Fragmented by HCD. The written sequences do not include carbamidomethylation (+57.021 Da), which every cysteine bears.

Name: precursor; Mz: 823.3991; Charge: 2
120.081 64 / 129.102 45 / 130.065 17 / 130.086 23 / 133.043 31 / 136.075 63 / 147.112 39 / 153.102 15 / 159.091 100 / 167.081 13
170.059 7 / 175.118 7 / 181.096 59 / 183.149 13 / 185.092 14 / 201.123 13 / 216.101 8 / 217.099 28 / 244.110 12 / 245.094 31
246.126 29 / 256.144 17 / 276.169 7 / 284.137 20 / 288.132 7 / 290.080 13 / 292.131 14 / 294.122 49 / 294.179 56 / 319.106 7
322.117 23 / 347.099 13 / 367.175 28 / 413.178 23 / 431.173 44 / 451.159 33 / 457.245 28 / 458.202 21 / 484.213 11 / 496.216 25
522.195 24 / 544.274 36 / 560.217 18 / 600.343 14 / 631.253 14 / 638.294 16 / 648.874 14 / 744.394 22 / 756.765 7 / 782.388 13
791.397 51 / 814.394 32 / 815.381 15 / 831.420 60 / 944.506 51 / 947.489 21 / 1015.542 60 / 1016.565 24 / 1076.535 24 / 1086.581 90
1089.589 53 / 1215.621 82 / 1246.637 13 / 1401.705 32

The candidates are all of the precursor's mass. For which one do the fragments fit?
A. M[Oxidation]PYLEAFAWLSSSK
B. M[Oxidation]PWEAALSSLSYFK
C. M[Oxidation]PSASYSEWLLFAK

B fits best.

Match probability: 99%
Peaks accounted for: y1 = 147.112 | y2 = 294.179 | y3 = 457.245 | y4 = 544.274 | y6 = 744.394 | y7 = 831.420 | y8 = 944.506 | y9 = 1015.542 | y10 = 1086.581 | y11 = 1215.621 | y12 = 1401.705 | b2 = 245.094 | b3 = 431.173 | b4 = 560.217 | b5 = 631.253 | y1-18 = 129.102 | y1-17 = 130.086 | y2-18 = 276.169 | b2-64 = 181.096 | b3-64 = 367.175 | b4-64 = 496.216 | b6-64 = 638.294 | a2 = 217.099 | precursor-64^2 = 791.397 | precursor-18^2 = 814.394 | int LS = 201.123 | int PW-28 = 256.144 | int PW = 284.137 | int PWE = 413.178 | int WEAA = 458.202 | imm. F = 120.081 | imm. Y = 136.075 | imm. W = 159.091